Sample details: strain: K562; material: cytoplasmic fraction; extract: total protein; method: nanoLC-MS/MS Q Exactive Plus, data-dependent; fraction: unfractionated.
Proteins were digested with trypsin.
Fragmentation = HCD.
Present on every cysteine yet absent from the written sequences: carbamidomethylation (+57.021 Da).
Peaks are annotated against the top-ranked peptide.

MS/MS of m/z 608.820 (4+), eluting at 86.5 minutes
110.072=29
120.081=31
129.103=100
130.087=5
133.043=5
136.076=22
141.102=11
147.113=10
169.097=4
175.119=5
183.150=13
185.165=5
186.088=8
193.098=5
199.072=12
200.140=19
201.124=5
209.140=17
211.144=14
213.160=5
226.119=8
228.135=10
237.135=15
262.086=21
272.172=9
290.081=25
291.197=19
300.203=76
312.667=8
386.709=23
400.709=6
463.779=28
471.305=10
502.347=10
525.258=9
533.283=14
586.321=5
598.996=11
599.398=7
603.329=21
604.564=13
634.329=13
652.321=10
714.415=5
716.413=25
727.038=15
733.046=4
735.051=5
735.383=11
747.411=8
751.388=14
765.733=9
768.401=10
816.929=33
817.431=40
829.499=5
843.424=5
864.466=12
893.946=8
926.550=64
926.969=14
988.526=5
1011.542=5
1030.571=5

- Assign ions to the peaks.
  y1 (175.119), y2 (272.172), y4 (533.283), y5 (634.329), y6 (747.411), y12^2+ (768.401), y13^2+ (816.929), y15^2+ (926.969), y19^3+ (765.733), b2 (237.135), b7^2+ (400.709), b14^2+ (843.424), a2 (209.140), precursor-NH3^4+ (604.564), H immonium (110.072), F immonium (120.081), Y immonium (136.076), y13^2+ isotope (817.431)

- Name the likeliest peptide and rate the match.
  - HVQSKGYPNERFELLTNFPR 99%